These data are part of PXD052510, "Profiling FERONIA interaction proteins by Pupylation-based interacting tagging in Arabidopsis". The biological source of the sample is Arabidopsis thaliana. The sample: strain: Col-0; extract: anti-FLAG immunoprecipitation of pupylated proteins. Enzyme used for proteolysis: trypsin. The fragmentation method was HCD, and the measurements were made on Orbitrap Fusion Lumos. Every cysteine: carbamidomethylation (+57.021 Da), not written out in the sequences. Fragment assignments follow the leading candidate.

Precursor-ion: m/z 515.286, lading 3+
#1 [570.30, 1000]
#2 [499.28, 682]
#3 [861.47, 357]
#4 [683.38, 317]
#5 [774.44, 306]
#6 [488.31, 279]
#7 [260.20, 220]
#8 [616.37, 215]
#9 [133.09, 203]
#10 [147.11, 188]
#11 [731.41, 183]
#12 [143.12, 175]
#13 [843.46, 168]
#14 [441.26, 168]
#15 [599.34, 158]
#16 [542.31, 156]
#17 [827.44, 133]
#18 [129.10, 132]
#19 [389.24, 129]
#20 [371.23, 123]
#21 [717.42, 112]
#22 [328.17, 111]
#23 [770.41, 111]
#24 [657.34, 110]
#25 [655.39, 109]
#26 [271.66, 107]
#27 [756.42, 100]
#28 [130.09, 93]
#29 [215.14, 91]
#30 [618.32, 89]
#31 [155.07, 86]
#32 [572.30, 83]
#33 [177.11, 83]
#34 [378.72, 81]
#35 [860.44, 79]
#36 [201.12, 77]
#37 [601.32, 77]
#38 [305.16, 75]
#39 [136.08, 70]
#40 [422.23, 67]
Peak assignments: 147.11 [y1 +K], 260.20 [y2 +I], 389.24 [y3 +E], 488.31 [y4 +V], 616.37 [y5 +Q], 717.42 [y6 +T], 774.44 [y7 +G], 861.47 [y8 +S], 328.17 [b3 +GNR], 441.26 [b4 +I], 570.30 [b5 +E], 683.38 [b6 +L], 770.41 [b7 +S], 827.44 [b8 +G], 129.10 [y1-H2O], 130.09 [y1-NH3], 371.23 [y3-H2O], 599.34 [y5-NH3], 756.42 [y7-H2O], 378.72 [y7-H2O++], 843.46 [y8-H2O], 422.23 [y8-H2O++], 542.31 [a5], 655.39 [a6], 201.12 [int LS]
Suggested sequence: GNRIELSGTQVEIK (prob. 99%)
Mods: none
Molecular formula: C65H114N20O23
Monoisotopic mass: 1542.8366 Da
Explained intensity: 69%
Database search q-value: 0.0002
Neutral mass: 1542.836 Da
Residues the ladder does not order: G1-R3